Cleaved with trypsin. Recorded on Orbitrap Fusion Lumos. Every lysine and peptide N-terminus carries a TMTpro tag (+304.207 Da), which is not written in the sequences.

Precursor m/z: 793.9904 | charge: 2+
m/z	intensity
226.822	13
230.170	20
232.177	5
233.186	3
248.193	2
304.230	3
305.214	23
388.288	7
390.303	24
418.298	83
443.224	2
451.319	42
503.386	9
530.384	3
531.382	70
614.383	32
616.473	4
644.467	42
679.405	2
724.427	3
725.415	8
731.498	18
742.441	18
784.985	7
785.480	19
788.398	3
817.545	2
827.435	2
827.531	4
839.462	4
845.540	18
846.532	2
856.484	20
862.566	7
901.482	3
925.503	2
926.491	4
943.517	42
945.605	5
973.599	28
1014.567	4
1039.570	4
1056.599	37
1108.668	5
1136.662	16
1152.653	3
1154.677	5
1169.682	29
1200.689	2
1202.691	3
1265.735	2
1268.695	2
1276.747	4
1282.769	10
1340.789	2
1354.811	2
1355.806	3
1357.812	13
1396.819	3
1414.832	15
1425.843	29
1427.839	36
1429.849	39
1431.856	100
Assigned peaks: 451.32 -> y1; 614.38 -> y2; 742.44 -> y3; 856.48 -> y4; 943.52 -> y5; 1056.60 -> y6; 1169.68 -> y7; 418.30 -> b1; 531.38 -> b2; 644.47 -> b3; 731.50 -> b4; 845.54 -> b5; 973.60 -> b6; 1136.66 -> b7; 724.43 -> y3-H2O; 725.42 -> y3-NH3; 839.46 -> y4-NH3; 925.50 -> y5-H2O; 926.49 -> y5-NH3; 1039.57 -> y6-NH3; 1152.65 -> y7-NH3; 827.53 -> b5-H2O; 390.30 -> a1; 503.39 -> a2; 616.47 -> a3; 817.55 -> a5; 945.61 -> a6; 1108.67 -> a7; 784.99 -> p-H2O++; 785.48 -> p-NH3++; 443.22 -> internal LSNQ; 305.21 -> whole tag
Peptide: LILSNQYK (confidence 99%)
Mods: only the fixed ones
Theoretical neutral mass: 1585.9689 Da
Mass error: -1.7 ppm
Intensity explained: 64%
Cleavages seen: 7 of 7
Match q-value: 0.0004
Stretches of unproven order: none